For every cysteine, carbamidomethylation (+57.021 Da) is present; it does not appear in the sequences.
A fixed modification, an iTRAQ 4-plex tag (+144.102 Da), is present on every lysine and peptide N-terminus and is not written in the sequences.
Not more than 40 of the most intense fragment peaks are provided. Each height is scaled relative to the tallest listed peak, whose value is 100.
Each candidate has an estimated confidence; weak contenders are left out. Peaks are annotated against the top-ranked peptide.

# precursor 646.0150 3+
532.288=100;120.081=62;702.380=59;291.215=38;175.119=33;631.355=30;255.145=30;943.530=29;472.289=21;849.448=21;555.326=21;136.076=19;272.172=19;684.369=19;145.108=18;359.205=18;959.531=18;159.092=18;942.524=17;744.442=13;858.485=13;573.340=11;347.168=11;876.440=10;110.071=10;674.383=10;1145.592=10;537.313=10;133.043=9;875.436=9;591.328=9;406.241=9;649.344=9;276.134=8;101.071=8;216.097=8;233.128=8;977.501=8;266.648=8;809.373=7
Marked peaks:
175.119  y1 +R
272.172  y2 +P
532.288  y4 +PY
266.648  y4(2+)
631.355  y5 +V
744.442  y6 +L
858.485  y7 +N
959.531  y8 +T
359.205  b2 +VD
472.289  b3 +L
573.340  b4 +T
702.380  b5 +E
849.448  b6 +F
977.501  b7 +Q
255.145  y2-17
555.326  b4-18
684.369  b5-18
674.383  a5
216.097  internal TN
276.134  internal FQ
101.071  immonium Q
120.081  immonium F
136.076  immonium Y
145.108  tag ion
Rank 1: VDLTEFQTNLVPYPR
Confidence: very strong
Modifications: only the fixed ones | Calculated mass: 1935.0224 Da | Precursor mass error: +0.4 ppm | Bond coverage: 12 of 14 | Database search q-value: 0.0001 | Observed mass: 1935.023 Da | Cleavage: one end was not made by the enzyme

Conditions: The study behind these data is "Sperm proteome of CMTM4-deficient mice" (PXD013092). The analysed material came from Mus musculus. Conditions of this sample: material: sperm; itraq mix: Cmtm4 knockout and wild type. The digestion used trypsin. The peptides were measured on Q Exactive.